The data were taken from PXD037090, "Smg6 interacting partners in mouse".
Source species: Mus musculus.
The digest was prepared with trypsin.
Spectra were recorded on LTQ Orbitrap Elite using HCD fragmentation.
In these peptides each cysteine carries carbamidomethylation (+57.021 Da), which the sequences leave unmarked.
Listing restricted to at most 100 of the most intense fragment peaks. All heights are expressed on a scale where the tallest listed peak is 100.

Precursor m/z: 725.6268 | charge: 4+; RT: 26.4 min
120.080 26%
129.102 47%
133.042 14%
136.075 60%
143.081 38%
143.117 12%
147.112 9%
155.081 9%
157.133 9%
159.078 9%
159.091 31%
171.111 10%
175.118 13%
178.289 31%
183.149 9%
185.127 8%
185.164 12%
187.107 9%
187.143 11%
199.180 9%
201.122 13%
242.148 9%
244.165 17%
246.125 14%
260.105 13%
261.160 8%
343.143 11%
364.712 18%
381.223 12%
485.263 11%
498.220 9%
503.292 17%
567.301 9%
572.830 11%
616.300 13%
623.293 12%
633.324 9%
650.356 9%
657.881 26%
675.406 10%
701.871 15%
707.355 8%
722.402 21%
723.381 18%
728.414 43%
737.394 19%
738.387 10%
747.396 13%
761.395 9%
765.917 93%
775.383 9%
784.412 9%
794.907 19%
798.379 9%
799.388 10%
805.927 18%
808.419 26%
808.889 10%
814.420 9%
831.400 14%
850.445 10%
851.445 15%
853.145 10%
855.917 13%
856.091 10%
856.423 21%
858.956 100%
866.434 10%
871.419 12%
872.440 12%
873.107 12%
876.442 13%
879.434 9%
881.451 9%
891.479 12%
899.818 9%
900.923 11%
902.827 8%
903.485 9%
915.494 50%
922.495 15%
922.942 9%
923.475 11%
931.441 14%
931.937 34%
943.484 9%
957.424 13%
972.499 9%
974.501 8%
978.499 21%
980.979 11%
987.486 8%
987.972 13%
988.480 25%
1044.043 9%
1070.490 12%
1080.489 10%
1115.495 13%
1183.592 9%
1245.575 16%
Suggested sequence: ALQECPNSGILWSEAVFLEARPQRK [0.90]
Modifications: only the fixed ones | Molecular formula: C128H203N37O38S | Calculated mass: 2898.4810 Da | Mass error: -1.0 ppm | From protein: Pre-mRNA-processing factor 6 (Prpf6, Q91YR7) | Residues: 803-827 | Organism: Mus musculus | Observed mass: 2898.478 Da | Stretches of unproven order: Q3-I10, A15-V16, F17-R24
Annotated peaks:
120.080	imm F
129.102	y1-H2O
133.042	imm C(cam)
147.112	y1
157.133	a2
159.091	imm W
185.127	b2
572.830	y9(2+)
657.881	y11(2+)
722.402	y12(2+)
765.917	y13(2+)
850.445	y14-NH3(2+)
858.956	y14(2+)
915.494	y15(2+)
943.484	y24(3+)
1070.490	b10